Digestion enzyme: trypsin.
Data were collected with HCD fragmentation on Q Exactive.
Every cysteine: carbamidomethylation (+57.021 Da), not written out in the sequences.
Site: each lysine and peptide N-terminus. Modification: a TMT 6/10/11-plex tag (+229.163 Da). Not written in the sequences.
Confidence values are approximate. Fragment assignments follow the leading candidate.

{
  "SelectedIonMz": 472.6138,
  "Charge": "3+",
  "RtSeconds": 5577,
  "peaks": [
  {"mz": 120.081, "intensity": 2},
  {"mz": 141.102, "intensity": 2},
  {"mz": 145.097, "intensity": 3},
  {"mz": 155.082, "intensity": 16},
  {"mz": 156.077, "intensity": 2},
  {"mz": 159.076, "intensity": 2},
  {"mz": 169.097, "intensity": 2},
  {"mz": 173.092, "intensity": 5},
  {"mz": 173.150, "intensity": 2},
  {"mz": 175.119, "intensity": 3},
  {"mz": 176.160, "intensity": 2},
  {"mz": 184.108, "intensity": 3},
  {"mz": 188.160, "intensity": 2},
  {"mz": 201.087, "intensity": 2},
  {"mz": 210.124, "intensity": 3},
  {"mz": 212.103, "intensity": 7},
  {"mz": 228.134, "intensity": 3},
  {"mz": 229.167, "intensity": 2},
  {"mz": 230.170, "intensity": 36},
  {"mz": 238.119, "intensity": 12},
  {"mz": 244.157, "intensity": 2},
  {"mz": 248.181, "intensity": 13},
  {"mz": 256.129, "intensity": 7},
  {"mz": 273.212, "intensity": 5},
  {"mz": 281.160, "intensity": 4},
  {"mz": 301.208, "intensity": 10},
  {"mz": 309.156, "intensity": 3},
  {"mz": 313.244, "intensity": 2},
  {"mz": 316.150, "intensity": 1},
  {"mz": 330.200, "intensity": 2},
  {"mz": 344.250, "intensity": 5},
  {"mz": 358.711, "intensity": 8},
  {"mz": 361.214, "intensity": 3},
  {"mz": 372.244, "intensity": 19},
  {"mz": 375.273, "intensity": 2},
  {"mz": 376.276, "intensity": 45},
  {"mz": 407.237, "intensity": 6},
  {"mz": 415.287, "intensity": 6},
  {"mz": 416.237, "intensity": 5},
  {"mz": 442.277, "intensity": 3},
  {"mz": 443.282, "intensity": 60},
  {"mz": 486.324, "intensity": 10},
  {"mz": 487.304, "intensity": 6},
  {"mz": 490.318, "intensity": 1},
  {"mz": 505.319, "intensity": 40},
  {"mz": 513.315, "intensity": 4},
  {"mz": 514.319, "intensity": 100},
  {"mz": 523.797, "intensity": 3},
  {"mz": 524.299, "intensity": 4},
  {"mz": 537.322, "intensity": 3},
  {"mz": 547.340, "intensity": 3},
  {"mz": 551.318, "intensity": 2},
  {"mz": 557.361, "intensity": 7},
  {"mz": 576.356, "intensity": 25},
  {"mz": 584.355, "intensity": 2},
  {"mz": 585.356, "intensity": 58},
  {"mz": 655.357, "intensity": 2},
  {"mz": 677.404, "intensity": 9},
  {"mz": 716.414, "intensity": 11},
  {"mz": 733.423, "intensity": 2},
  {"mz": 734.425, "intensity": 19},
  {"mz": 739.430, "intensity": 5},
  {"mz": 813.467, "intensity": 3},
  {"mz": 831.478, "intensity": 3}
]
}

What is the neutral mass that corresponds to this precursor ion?
1414.820 Da, calculated as (m/z − 1.00728) × 3.

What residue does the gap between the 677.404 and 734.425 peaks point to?
It works out to 57.021, which fits glycine (G) (residue mass 57.021).

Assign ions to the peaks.
y1 +K: 376.276
y2 +E: 505.319
y3 +A: 576.356
y4 +T: 677.404
y5 +G: 734.425
y6 +P: 831.478
b1 +A: 301.208
b2 +A: 372.244
b3 +A: 443.282
b4 +A: 514.319
b5 +A: 585.356
b7 +PG: 739.430
y2-18: 487.304
y2-18^2: 244.157
y4-18^2: 330.200
y5-18: 716.414
y5-18^2: 358.711
y6-18: 813.467
y6-18^2: 407.237
a1: 273.212
a2: 344.250
a3: 415.287
a4: 486.324
a5: 557.361
AP-28 internal: 141.102
TA-28 internal: 145.097
PG internal: 155.082
GT internal: 159.076
AP internal: 169.097
TA internal: 173.092
AE internal: 201.087
PGT-18 internal: 238.119
PGT internal: 256.129
intact tag: 230.170

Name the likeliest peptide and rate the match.
AAAAAPGTAEK (very high)

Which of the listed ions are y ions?
y1, y2, y3, y4, y5 and y6.

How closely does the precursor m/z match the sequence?
Error +0.7 ppm vs. calculated m/z 472.6135.

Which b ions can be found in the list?
b1, b2, b3, b4, b5 and b7.